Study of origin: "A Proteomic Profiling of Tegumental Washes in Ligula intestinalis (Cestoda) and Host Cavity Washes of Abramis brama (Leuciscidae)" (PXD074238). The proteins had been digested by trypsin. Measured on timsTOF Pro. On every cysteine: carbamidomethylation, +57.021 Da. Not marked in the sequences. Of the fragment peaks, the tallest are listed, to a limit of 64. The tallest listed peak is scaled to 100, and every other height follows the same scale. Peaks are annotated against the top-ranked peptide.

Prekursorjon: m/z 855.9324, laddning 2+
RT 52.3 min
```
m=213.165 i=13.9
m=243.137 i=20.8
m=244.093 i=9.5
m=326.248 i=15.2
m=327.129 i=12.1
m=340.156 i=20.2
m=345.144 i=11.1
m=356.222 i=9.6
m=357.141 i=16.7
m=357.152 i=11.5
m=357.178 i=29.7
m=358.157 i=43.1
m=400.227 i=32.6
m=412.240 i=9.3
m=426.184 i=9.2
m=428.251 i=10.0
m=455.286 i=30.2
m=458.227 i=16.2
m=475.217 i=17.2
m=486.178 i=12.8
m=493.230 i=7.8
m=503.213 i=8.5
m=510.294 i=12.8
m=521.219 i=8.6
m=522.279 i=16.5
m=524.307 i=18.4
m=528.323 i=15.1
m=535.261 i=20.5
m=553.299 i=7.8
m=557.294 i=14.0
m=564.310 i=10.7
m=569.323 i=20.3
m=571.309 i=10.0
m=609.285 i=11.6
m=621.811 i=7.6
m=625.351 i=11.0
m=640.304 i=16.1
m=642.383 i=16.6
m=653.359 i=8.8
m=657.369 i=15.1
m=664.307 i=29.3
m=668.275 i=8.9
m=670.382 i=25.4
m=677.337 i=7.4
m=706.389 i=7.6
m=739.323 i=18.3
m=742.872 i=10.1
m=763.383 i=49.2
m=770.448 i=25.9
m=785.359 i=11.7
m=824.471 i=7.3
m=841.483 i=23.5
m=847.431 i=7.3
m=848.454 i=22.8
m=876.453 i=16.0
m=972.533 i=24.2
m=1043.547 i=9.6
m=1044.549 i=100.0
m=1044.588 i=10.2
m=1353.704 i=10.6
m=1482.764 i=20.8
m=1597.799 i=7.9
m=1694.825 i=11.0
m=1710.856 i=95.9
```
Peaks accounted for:
400.227 y3
528.323 y4
657.369 y5
770.448 y6
841.483 y7
972.533 y8
1043.547 y9
522.279 y9^2+
1353.704 y11
677.337 y11^2+
243.137 b2
358.157 b3
521.219 b4
668.275 b5
739.323 b6
824.471 y7-NH3
412.240 y7-H2O^2+
340.156 b3-H2O
503.213 b4-H2O
847.431 precursor-NH3^2+
First choice: ELDYFAMALEKPQR
Probability: 99%
Next best: -
PTMs: none; Chemical formula: C77H119N19O23S; Share of listed intensity explained: 28%; Cleavages seen: 10 of 13; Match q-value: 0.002; Measured neutral mass: 1709.850 Da